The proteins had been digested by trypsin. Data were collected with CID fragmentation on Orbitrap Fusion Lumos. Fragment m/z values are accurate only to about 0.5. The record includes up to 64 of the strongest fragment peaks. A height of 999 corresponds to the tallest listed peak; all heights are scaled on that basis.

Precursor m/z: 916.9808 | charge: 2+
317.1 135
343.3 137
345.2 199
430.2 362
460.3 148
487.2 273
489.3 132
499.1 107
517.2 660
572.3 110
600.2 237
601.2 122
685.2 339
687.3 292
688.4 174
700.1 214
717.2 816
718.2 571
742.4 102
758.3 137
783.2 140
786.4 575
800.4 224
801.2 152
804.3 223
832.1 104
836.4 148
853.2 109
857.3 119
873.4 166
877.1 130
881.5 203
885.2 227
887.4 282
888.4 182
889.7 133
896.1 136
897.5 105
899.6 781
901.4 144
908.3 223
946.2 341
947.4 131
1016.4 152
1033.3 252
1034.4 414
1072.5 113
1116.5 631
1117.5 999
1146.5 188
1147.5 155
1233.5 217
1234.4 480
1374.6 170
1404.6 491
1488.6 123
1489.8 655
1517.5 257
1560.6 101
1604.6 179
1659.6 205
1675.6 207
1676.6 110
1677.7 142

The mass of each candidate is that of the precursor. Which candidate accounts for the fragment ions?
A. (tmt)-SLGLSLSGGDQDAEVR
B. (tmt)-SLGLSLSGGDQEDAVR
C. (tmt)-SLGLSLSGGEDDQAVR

Option B.

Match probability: 99%
Fragment annotation: 317.1 is b1; 345.2 is y3; 430.2 is b2; 460.3 is y4; 487.2 is b3; 517.2 is y10 2+; 572.3 is a4; 600.2 is b4; 601.2 is b4 M+1; 687.3 is b5; 717.2 is y6; 800.4 is b6; 887.4 is b7; 888.4 is b7 M+1; 946.2 is y9; 947.4 is y9 M+1; 1033.3 is y10; 1116.5 is b10; 1146.5 is y11; 1147.5 is y11 M+1; 1233.5 is y12; 1488.6 is b13